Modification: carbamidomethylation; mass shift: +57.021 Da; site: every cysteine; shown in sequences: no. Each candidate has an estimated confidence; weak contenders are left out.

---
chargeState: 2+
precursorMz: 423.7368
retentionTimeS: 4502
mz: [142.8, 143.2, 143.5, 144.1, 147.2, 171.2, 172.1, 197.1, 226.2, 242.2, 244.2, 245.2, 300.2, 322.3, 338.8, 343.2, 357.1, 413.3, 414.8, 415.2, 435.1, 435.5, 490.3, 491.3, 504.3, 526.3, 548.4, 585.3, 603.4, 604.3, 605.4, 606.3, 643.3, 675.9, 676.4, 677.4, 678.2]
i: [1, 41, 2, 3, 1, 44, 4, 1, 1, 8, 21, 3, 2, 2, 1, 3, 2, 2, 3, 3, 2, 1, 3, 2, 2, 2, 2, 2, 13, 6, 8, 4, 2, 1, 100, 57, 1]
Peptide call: GIADFVPK, 99%
PTMs: none | Precursor mass error: -6.7 ppm | Share of listed intensity explained: 88% | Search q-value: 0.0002 | Precursor neutral mass: 845.459 Da
Ions assigned: {"143.2": "a2", "147.2": "y1", "171.2": "b2", "242.2": "b3", "244.2": "y2", "343.2": "y3", "414.8": "parent-H2O++", "490.3": "y4", "504.3": "b5", "603.4": "b6", "604.3": "b6 isotope", "605.4": "y5", "606.3": "y5 isotope", "676.4": "y6", "677.4": "y6 isotope"}

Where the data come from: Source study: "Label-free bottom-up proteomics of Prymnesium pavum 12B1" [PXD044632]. Organism of origin: Prymnesium parvum. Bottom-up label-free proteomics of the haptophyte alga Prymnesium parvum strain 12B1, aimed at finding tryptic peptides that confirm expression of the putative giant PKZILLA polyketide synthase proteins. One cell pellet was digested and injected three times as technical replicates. Lyophilized cells lysed in urea/SDS buffer, sonicated, reduced (DTT), alkylated (IAA), trypsin digested; nanoLC C18 (150 mm) 183-min gradient, Orbitrap Fusion positive mode, data-dependent HCD with ion-trap MS2. Conditions of this sample: strain: 12B1; material: lyophilized cell pellet; extract: tryptic peptides (urea/SDS lysate). Digestion: trypsin. Setup: Orbitrap Fusion, CID. Fragment tolerance: 0.5 m/z.